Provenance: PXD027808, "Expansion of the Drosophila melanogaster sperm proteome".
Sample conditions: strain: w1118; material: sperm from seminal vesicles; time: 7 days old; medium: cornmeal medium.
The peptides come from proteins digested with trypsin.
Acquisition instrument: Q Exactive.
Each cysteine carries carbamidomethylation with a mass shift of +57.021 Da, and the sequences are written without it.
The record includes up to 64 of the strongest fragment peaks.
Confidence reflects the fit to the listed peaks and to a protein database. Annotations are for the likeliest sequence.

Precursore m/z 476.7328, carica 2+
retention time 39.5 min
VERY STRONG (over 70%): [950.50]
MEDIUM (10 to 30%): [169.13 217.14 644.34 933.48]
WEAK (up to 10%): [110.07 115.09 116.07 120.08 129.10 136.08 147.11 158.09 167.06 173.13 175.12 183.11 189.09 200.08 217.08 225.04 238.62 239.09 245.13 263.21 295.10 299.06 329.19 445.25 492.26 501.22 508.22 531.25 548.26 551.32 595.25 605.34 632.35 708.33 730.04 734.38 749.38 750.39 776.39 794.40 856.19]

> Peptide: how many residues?
8 amino acid residues.

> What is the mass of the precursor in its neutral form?
951.451 Da, obtained as 2 × (m/z − 1.00728).

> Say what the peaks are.
y1-NH3 at 158.09, y1 at 175.12, a2 at 217.14, b2 at 245.13, b4 at 445.25, y4 at 508.22, y5-CH4SO at 531.25, y5 at 595.25, y6-CH4SO at 644.34, y6 at 708.33

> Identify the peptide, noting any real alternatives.
IMISGM(ox)ER [near certain]